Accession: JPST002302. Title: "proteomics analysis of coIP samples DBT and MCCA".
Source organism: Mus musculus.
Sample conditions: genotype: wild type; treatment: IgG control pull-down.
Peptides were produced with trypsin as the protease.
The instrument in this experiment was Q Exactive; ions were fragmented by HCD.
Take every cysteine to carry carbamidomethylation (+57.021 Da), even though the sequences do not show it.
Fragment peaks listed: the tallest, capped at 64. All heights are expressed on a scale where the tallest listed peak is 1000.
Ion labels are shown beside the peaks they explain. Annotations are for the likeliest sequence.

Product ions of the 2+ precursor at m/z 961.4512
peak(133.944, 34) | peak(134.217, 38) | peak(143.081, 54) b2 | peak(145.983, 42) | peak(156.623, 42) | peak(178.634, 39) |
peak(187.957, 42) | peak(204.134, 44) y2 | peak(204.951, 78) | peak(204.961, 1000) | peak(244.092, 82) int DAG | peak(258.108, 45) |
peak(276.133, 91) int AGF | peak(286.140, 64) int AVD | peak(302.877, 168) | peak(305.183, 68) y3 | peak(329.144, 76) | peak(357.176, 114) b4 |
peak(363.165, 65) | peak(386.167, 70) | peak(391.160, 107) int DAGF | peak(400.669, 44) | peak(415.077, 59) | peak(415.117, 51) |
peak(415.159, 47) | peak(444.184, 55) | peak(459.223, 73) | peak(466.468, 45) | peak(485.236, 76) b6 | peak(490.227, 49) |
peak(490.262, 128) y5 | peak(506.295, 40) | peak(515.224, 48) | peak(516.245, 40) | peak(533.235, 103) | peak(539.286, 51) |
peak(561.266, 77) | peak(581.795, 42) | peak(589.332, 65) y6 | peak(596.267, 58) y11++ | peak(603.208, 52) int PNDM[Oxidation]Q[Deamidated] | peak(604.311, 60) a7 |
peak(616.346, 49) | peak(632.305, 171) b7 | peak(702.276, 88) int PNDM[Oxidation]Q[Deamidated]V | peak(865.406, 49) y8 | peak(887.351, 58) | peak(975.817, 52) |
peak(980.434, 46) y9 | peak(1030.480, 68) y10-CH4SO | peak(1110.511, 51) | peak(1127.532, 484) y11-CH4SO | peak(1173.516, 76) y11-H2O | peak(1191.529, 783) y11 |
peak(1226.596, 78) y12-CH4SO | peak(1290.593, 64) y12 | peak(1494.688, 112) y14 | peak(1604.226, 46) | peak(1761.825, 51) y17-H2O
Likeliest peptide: AAVDAGFVPNDM[Oxidation]Q[Deamidated]VGQTGK
ID confidence: 98%
Close rivals: none in contention
Formula: C81H128N22O30S | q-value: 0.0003 | Taxon: Mus musculus | Neutral mass: 1920.888 Da | Order taken from the database: V3-D4, P9-N10, M12-Q13, G15-Q16, G18-K19